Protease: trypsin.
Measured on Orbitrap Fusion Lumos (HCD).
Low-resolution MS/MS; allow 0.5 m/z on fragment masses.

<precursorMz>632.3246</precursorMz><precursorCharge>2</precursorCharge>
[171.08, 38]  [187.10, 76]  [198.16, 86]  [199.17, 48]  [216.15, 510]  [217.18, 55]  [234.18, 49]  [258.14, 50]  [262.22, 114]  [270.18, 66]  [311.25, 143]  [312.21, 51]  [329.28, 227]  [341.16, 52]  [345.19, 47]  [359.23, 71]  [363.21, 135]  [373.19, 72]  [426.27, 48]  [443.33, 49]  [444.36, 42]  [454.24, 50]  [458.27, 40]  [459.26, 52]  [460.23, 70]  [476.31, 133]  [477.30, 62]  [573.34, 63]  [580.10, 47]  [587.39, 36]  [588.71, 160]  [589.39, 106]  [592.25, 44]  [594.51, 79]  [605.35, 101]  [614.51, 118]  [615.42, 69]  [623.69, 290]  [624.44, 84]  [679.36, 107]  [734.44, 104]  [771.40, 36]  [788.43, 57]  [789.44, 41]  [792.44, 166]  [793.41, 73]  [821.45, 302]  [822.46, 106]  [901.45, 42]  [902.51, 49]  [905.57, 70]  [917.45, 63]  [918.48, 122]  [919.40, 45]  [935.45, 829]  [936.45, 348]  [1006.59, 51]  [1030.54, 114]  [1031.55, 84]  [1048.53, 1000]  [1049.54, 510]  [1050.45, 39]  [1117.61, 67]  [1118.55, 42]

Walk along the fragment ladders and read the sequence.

Precursor at m/z 632.3246 and 2+, hence neutral mass 1262.635 Da.

For the y series, read from the C-terminus and start from water plus a proton (19.018):
y2 262.22: +243.20 = a gap (could be D + K/Q, or E + N, or G + W, or R + S, in either order)
y3 363.21: +100.99 = T
y4 476.31: +113.10 = L/I
y5 605.35: +129.04 = E
y6 734.44: +129.09 = E
y7 821.45: +87.01 = S
y8 935.45: +114.00 = N
y9 1048.53: +113.08 = L/I
Beyond the last y ion, up to the whole peptide (MH+): 215.11 = a gap (could be K/Q + S, or N + T, in either order)

Starting from a proton (1.007), the b series reads from the N-terminus:
b2 216.15: +215.14 = a gap (could be K/Q + S, or N + T, in either order)
b3 329.28: +113.13 = L/I
b4 443.33: +114.05 = N
b ion 788.43: +345.10 = a stretch of undetermined residues
b ion 901.45: +113.02 = L/I
b ion 1117.61: +216.16 = a gap (could be C + L/I, or D + T, or E + S, in either order)
Delta (MH+ - H2O - last b): 128.02 = K/Q

Between the cleavages of b 1117.61 and y 262.22, by the precursor mass: 115.18 = D

Putting the steps together: [215.14]LNSEELTD(K/Q). This is not a full sequence. Any L could be I.

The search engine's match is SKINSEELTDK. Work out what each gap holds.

215.14 = SK (calculated 215.127)
Total: 1262.635 Da calculated, 1262.635 Da from the precursor.

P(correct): 0.99
Peaks accounted for: b2-H2O at 198.16, b2 at 216.15, y2 at 262.22, b3-H2O at 311.25, b3 at 329.28, y3-H2O at 345.19, y3 at 363.21, b4-NH3 at 426.27, b4 at 443.33, y4-H2O at 458.27, y4 at 476.31, y5-H2O at 587.39, y10++ at 588.71, y5 at 605.35, prec-H2O++ at 623.69, y6 at 734.44, b7-NH3 at 771.40, b7 at 788.43, y7 at 821.45, y7 isotope at 822.46, b8 at 901.45, y8-H2O at 917.45, y8-NH3 at 918.48, y8-NH3 isotope at 919.40, y8 at 935.45, y8 isotope at 936.45, y9-H2O at 1030.54, y9 at 1048.53, y9 isotope at 1049.54, b10 at 1117.61, b10 isotope at 1118.55